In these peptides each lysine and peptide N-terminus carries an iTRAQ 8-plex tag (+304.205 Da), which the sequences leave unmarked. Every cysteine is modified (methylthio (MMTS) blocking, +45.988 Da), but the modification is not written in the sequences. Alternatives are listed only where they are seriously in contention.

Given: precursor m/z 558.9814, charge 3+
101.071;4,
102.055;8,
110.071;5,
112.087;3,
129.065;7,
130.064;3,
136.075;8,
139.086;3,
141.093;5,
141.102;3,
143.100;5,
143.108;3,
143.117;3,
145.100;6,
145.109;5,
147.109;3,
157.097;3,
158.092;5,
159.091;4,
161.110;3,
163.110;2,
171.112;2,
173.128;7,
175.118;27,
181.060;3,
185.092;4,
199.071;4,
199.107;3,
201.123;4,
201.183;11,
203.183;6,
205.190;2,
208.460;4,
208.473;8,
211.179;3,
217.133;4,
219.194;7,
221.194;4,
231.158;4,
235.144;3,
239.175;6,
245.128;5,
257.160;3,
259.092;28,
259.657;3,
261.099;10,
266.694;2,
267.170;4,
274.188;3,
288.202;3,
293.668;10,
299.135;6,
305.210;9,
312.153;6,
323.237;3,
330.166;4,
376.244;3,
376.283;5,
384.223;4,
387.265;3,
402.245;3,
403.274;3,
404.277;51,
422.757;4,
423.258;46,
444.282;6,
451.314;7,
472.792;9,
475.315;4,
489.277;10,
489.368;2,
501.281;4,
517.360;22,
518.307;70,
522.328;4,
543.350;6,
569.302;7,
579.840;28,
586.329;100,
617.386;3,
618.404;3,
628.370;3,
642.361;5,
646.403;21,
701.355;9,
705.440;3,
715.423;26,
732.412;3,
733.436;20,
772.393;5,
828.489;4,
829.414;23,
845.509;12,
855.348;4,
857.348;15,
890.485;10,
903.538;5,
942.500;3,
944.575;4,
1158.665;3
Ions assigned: [(101.071, "internal GA-CO"), (102.055, "imm. E"), (112.087, "imm. R-NH3"), (129.065, "internal GA"), (143.117, "internal LG-CO"), (157.097, "internal PS-CO"), (158.092, "y1-NH3"), (171.112, "internal LG"), (173.128, "internal SL-CO"), (175.118, "y1"), (185.092, "internal PS"), (201.123, "internal SL"), (288.202, "y2"), (293.668, "y5^2"), (299.135, "internal PSN"), (305.210, "intact tag"), (312.153, "internal LES-H2O"), (330.166, "internal LES"), (376.283, "a1"), (402.245, "y3"), (404.277, "b1"), (489.277, "y4"), (489.368, "a2"), (517.360, "b2"), (569.302, "y5-NH3"), (586.329, "y5"), (646.403, "b3"), (701.355, "y6"), (705.440, "a4"), (715.423, "b4-H2O"), (733.436, "b4"), (772.393, "y7"), (829.414, "y8"), (903.538, "b6"), (942.500, "y9")]
Candidate peptides:
1. VLESLGADPSNIR (prob. 0.99)
Neutral mass: 1673.922 Da

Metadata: Taxonomy: Triticum aestivum. Digestion was done with trypsin. Spectra were acquired on Q Exactive HF.